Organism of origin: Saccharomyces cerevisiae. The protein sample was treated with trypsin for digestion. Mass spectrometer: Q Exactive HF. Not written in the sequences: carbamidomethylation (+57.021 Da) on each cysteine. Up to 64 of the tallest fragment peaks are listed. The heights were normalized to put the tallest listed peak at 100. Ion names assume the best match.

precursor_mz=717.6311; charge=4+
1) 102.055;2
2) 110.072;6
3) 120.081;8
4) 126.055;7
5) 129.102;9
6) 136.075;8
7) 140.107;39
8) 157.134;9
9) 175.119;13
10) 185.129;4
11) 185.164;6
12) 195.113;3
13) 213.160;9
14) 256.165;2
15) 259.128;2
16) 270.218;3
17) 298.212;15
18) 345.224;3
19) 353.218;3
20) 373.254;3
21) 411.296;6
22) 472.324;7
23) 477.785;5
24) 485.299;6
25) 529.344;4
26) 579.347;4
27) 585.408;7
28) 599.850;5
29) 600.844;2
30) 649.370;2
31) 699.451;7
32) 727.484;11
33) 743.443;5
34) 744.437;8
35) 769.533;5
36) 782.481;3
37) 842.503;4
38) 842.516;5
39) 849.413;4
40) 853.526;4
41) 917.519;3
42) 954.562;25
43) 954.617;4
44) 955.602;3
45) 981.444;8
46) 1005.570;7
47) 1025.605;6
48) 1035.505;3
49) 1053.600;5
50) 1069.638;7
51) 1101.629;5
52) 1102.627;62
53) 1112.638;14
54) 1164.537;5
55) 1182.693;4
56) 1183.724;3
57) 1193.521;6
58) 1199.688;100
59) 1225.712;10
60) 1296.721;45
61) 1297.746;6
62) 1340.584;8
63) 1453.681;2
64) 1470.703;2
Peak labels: 102.055 is immonium E, 110.072 is immonium H, 120.081 is immonium F, 136.075 is immonium Y, 175.119 is y1, 345.224 is y3, 529.344 is y4, 699.451 is y6, 782.481 is y7-CH4SO, 849.413 is b7-H2O, 853.526 is y8-CH4SO, 917.519 is y8, 981.444 is b8, 1053.600 is y10-CH4SO, 1193.521 is b10, 1340.584 is b11, 1453.681 is b12
Possible identities:
1. YSHTHQLNPDFIK[Propionyl]LAEAM[Oxidation]GLK[Propionyl]GLR 40%
2. none of these 60%
Measured neutral mass: 2866.495 Da